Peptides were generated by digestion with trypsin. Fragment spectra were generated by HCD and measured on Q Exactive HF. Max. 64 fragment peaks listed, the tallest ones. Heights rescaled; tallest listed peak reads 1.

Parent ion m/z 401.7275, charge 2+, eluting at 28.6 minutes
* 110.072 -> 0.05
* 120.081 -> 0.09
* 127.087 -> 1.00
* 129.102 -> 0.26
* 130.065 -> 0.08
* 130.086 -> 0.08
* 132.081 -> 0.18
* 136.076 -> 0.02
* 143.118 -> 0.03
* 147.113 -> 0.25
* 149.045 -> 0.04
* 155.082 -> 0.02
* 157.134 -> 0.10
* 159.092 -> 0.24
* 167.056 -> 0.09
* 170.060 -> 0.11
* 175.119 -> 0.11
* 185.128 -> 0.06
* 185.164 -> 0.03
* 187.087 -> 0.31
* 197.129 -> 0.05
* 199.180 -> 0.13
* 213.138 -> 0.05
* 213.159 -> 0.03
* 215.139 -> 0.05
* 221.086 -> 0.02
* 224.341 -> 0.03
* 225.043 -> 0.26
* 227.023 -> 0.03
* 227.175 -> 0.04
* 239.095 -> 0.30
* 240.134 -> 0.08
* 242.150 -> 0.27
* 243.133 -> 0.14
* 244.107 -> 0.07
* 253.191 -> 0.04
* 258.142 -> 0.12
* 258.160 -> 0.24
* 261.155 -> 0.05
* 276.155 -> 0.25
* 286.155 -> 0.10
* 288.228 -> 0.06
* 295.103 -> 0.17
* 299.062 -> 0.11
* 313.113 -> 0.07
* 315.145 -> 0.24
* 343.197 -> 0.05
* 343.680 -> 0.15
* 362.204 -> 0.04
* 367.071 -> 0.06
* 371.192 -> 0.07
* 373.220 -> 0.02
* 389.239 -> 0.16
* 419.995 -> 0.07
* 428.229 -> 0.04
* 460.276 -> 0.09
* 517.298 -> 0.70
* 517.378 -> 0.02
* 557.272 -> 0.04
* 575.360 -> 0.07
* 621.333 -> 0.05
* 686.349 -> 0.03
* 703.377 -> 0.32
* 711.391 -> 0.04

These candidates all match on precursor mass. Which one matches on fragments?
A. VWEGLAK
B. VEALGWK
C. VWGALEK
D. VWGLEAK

Choose C, VWGALEK. Ion matches (b and y): 4 for A, 2 for B, 7 for C and 5 for D.

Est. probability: 99%
What each peak is:
129.102: y1-H2O
130.086: y1-NH3
147.113: y1
159.092: imm. W
242.150: GAL internal
258.142: y2-H2O
258.160: a2
276.155: y2
286.155: b2
315.145: WGA internal
343.680: y6-NH3 2+
371.192: GALE internal
389.239: y3
428.229: WGAL internal
460.276: y4
517.298: y5
686.349: y6-NH3
703.377: y6